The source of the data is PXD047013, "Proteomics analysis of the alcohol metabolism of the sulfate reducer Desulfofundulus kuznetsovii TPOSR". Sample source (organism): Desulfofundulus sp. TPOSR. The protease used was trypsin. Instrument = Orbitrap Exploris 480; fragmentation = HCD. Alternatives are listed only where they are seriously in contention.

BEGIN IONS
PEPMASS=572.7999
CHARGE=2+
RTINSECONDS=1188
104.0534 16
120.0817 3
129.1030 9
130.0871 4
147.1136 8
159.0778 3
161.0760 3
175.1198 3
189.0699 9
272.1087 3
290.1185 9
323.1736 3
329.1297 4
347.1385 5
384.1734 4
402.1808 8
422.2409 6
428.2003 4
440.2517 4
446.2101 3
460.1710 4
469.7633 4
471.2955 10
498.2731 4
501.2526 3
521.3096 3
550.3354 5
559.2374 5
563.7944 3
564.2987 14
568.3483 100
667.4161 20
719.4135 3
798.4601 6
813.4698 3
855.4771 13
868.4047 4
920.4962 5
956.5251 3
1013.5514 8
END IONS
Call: MGTGMVPPQVK (99%)
Precursor mass error: +6.3 ppm
Share of listed intensity explained: 79%
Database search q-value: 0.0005
Protein: Acetyl-CoA synthetase (SAMN02745219_02866, A0A1M6KFQ1)
Residues: 5-15
Order not shown by the fragments: P8-V10
Peaks accounted for:
y1: 147.1136
y4: 471.2955
y5: 568.3483
y6: 667.4161
y7: 798.4601
y8: 855.4771
y9: 956.5251
y10: 1013.5514
b2: 189.0699
b3: 290.1185
b4: 347.1385
y1-H2O: 129.1030
y1-NH3: 130.0871
y9-H2O^2+: 469.7633
y10-H2O^2+: 498.2731
b3-H2O: 272.1087
b4-H2O: 329.1297
b5-H2O: 460.1710
b6-H2O: 559.2374
a2: 161.0760
parent-H2O^2+: 563.7944
int. GT: 159.0778
int. PPQ: 323.1736
int. VPPQ: 422.2409
Imm-M: 104.0534